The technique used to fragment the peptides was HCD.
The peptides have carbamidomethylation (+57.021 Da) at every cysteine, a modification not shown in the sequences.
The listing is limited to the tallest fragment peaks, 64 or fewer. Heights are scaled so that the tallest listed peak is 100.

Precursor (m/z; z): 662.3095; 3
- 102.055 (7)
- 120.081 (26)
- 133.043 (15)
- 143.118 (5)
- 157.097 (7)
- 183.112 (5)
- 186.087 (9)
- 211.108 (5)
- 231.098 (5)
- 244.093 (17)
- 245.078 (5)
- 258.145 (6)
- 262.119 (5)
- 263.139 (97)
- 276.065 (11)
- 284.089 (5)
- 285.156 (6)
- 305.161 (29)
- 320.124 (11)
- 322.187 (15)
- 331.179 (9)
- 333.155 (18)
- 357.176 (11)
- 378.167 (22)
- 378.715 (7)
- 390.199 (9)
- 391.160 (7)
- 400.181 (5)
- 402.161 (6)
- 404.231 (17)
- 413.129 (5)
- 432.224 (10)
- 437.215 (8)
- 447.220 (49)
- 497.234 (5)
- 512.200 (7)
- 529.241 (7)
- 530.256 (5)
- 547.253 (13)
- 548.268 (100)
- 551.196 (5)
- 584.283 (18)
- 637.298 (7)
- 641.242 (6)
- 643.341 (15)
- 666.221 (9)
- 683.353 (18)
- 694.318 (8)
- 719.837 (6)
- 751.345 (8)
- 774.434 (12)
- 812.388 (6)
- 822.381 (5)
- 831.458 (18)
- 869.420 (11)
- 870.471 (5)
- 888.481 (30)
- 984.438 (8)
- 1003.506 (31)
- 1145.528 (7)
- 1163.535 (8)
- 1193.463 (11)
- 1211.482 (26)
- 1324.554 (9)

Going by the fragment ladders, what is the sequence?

The precursor at m/z 662.3095, charge 3+, has a neutral mass of 1983.907 Da.

In the y series, reading runs from the C-terminus and begins at water plus a proton (19.018):
y? 390.199: +371.181 = an unresolved gap
y? 447.220: +57.021 = G
y? 548.268: +101.048 = T
y? 774.434: +226.166 = perhaps L/I + L/I
y? 831.458: +57.024 = G
y? 888.481: +57.023 = G
y? 1003.506: +115.025 = D
y? 1163.535: +160.029 = C(+57.02)
From the last y ion up to MH+: 821.38 = an unresolved gap

For the b series, read from the N-terminus and start from a proton (1.007):
b? 186.087: +185.080 = a gap that could be A + N, or G + Q
b? 333.155: +147.068 = F
b? 432.224: +99.069 = V
b? 547.253: +115.029 = D
b? 694.318: +147.065 = F
b? 751.345: +57.027 = G
b? 822.381: +71.036 = A
b? 1211.482: +389.101 = an unresolved gap
b? 1324.554: +113.072 = L/I

Across the two ladders, b 1324.554 to the complement of y 548.268: 113.10 = L/I

That gives [gap 185.080]FVDFGACDGGLLTG[gap 371.181]; these steps do not settle the rest. Each L may be isoleucine.

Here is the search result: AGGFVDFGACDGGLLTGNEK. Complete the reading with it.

185.080 Da is AGG, whose residues add up to 185.080.
371.181 Da is NEK, whose residues add up to 371.180.
Peptide mass: 1983.900 Da (calculated).

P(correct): 99%
Fragment ions:
- 548.27: y5+
- 447.22: y4+
- 1003.51: y10+
- 888.48: y9+
- 305.16: a4+
- 1211.48: b13+
- 120.08: Imm-F
- 831.46: y8+
- 333.16: b4+
- 244.09: internal-NE
- 404.23: a5+
- 643.34: y6-H2O+
- 133.04: Imm-C(cam)
- 547.25: b6+
- 774.43: y7+
- 320.12: internal-DFG
- 1193.46: b13-H2O+
- 276.07: internal-CD
- 432.22: b5+
- 390.20: y3+
- 1324.55: b14+
- 186.09: b3+
- 331.18: y6++
- 1163.54: y11+
- 694.32: b7+
- 751.35: b8+
- 391.16: internal-DFGA
- 1145.53: y11-H2O+
- 102.06: Imm-E
- 378.72: y7-H2O++
- 637.30: y13-H2O++
- 529.24: b6-H2O+
- 719.84: y14++
- 258.15: y2-H2O+
- 402.16: internal-TGNE
- 822.38: b9+
- 262.12: internal-GGF
- 530.26: y5-H2O+
- 870.47: y9-H2O+